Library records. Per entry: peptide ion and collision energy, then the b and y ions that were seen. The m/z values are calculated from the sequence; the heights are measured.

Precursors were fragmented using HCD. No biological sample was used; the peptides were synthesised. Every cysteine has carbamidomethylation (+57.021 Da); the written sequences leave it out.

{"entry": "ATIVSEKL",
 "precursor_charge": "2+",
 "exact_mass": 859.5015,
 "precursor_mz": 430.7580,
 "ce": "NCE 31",
 "x": [132.102, 173.092, 260.197, 286.176, 288.174, 344.716, 385.245, 389.239, 476.271, 575.340, 688.424, 789.472],
 "i": [90, 430, 669, 50, 20, 20, 20, 170, 929, 999, 470, 70],
 "annotation": ["y1", "b2", "y2", "b3", "y5^2+", "y6^2+", "b4", "y3", "y4", "y5", "y6", "y7"]}

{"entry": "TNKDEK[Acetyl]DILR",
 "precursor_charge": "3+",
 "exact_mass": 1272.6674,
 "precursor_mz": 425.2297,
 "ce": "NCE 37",
 "x": [175.119, 216.098, 288.203, 344.193, 401.287, 459.220, 516.314, 529.796, 588.262, 686.420, 815.462, 930.489],
 "i": [829, 80, 729, 20, 809, 90, 999, 100, 130, 240, 380, 599],
 "annotation": ["y1", "b2", "y2", "b3", "y3", "b4", "y4", "y8^2+", "b5", "y5", "y6", "y7"]}

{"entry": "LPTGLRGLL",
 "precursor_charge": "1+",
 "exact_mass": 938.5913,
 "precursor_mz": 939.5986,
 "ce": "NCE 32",
 "x": [211.144, 312.192, 369.213, 458.309, 482.297, 628.414, 638.398, 695.420, 729.462, 808.504, 826.515],
 "i": [60, 40, 180, 50, 110, 80, 430, 60, 60, 220, 999],
 "annotation": ["b2", "b3", "b4", "y4", "b5", "y6", "b6", "b7", "y7", "b8", "y8"]}

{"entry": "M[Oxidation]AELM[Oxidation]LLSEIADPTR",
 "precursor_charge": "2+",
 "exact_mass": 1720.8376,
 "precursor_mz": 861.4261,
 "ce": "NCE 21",
 "x": [175.119, 219.080, 348.122, 373.219, 461.206, 488.246, 559.283, 608.242, 672.367, 721.326, 801.410, 834.410, 888.442, 921.442, 1001.526, 1050.485, 1114.610, 1163.569, 1234.606, 1261.646, 1349.633, 1374.730, 1503.772],
 "i": [50, 250, 300, 999, 200, 649, 450, 250, 250, 250, 200, 450, 699, 100, 300, 100, 250, 200, 200, 200, 250, 150, 50],
 "annotation": ["y1", "b2", "b3", "y3", "b4", "y4", "y5", "b5", "y6", "b6", "y7", "b7", "y8", "b8", "y9", "b9", "y10", "b10", "b11", "y11", "b12", "y12", "y13"]}

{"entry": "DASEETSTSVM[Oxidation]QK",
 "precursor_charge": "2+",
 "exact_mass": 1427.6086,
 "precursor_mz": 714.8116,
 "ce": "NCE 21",
 "x": [147.113, 187.071, 274.103, 275.171, 403.146, 422.207, 513.742, 521.275, 532.189, 578.264, 608.307, 621.780, 633.236, 657.298, 709.355, 720.268, 796.387, 821.316, 897.435, 908.348, 1007.416, 1026.477, 1154.452, 1155.520, 1242.552, 1282.510],
 "i": [110, 180, 210, 190, 250, 729, 40, 270, 480, 120, 619, 709, 420, 30, 519, 160, 769, 140, 999, 50, 70, 589, 60, 190, 90, 50],
 "annotation": ["y1", "b2", "b3", "y2", "b4", "y3", "y9^2+", "y4", "b5", "y10^2+", "y5", "y11^2+", "b6", "y12^2+", "y6", "b7", "y7", "b8", "y8", "b9", "b10", "y9", "b11", "y10", "y11", "b12"]}

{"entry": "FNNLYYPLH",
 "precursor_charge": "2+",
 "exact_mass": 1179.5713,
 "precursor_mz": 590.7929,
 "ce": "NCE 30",
 "x": [156.077, 262.119, 269.161, 366.214, 376.162, 489.246, 529.277, 652.309, 692.340, 805.424, 919.467, 1033.510],
 "i": [440, 500, 70, 999, 260, 70, 430, 10, 350, 110, 170, 50],
 "annotation": ["y1", "b2", "y2", "y3", "b3", "b4", "y4", "b5", "y5", "y6", "y7", "y8"]}

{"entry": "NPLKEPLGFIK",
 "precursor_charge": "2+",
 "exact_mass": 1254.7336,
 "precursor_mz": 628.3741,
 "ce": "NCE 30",
 "x": [147.113, 212.103, 260.197, 325.187, 453.282, 464.287, 466.284, 498.779, 522.826, 571.353, 582.325, 674.424, 803.466, 931.561, 996.551, 1044.645, 1109.635],
 "i": [869, 210, 250, 450, 100, 120, 90, 60, 170, 999, 180, 719, 719, 799, 190, 220, 80],
 "annotation": ["y1", "b2", "y2", "b3", "b4", "y4", "y8^2+", "b9^2+", "y9^2+", "y10^2+", "b5", "y6", "y7", "y8", "b9", "y9", "b10"]}